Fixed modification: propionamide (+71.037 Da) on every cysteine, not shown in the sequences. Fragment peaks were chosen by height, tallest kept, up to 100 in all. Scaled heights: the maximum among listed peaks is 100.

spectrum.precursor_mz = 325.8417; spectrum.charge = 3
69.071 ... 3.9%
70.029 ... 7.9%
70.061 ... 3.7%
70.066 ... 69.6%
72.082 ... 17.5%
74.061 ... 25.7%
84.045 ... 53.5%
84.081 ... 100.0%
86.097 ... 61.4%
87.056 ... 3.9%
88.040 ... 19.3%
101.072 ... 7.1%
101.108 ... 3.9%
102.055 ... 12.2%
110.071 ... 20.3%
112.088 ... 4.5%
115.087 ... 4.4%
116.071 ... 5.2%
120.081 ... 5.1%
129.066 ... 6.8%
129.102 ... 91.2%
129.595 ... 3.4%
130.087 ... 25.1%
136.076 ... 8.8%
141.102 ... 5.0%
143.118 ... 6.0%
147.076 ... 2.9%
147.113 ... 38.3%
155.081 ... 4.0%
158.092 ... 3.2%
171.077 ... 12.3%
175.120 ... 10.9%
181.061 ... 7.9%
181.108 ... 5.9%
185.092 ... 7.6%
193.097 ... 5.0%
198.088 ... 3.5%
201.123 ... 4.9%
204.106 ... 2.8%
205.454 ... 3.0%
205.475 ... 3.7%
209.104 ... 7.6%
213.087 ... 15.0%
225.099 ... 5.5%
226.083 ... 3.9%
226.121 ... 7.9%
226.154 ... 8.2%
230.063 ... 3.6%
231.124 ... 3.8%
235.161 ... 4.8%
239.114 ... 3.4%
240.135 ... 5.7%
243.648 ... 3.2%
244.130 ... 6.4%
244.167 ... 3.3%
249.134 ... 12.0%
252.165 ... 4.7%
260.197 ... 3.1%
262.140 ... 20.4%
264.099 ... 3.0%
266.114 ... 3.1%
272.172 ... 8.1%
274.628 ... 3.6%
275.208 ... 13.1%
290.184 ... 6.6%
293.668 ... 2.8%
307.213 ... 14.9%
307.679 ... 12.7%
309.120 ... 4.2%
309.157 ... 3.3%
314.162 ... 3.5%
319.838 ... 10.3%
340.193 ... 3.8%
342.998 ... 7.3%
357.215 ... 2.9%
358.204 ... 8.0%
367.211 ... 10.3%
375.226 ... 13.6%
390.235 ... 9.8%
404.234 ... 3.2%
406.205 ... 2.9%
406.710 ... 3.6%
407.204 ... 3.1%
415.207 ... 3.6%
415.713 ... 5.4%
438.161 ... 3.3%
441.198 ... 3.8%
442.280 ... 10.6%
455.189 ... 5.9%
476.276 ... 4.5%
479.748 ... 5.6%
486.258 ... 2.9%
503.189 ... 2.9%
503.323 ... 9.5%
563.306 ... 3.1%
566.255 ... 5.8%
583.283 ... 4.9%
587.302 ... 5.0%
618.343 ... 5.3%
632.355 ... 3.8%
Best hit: QNTEKLDK (99%)
Intensity explained: 55%; Cleavages seen: 6 of 7; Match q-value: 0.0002; Organism: Homo sapiens; Measured neutral mass: 974.503 Da; Residues the ladder does not order: Q1-N2
Annotation: 84.08 -> Imm-K-NH3 | 129.10 -> y1-H2O | 86.10 -> Imm-L/I | 84.05 -> Imm-E-H2O | 147.11 -> y1 | 74.06 -> y1²⁺ | 130.09 -> y1-NH3 | 262.14 -> y2 | 88.04 -> Imm-D | 375.23 -> y3 | 307.68 -> y5-H2O²⁺ | 102.06 -> Imm-E | 319.84 -> precursor-H2O³⁺ | 367.21 -> y6²⁺ | 503.32 -> y4 | 358.20 -> y3-NH3 | 101.07 -> a1 | 244.13 -> y2-H2O | 455.19 -> b4-H2O | 225.10 -> b2-H2O | 415.71 -> y7-NH3²⁺ | 583.28 -> b5-H2O | 252.17 -> y4²⁺ | 226.08 -> b2-NH3 | 101.11 -> Imm-K | 87.06 -> Imm-N | 632.36 -> y5 | 415.21 -> b7²⁺ | 243.65 -> y4-NH3²⁺ | 486.26 -> internal EKLD | 406.21 -> b7-H2O²⁺ | 357.22 -> y3-H2O

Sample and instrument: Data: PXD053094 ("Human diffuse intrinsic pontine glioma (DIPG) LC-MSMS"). The specimen is from Homo sapiens. The protease here was trypsin. Recorded with HCD fragmentation (instrument: Q Exactive HF).